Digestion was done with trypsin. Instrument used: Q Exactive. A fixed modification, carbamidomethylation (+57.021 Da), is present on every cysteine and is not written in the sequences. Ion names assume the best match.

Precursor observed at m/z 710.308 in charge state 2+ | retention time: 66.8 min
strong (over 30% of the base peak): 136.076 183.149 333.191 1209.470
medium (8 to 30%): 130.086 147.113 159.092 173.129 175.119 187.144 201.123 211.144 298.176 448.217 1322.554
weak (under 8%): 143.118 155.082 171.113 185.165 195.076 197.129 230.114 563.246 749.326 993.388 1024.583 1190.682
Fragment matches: {"183.149": "a2", "1209.470": "y9", "333.191": "y2", "211.144": "b2", "147.113": "y1", "1322.554": "y10", "159.092": "imm W", "201.123": "int. LS", "130.086": "y1-NH3", "448.217": "y3", "298.176": "b3", "173.129": "int. LS-CO", "563.246": "y4", "993.388": "y7", "749.326": "y5"}
Assignment: PLSEDEWDDWK
Assignment confidence: 99%
Could also be: nothing close
PTMs: none; Formula: C64H86N14O23; Matched intensity: 74%; Measured neutral mass: 1418.601 Da; Specificity: one end was not made by the enzyme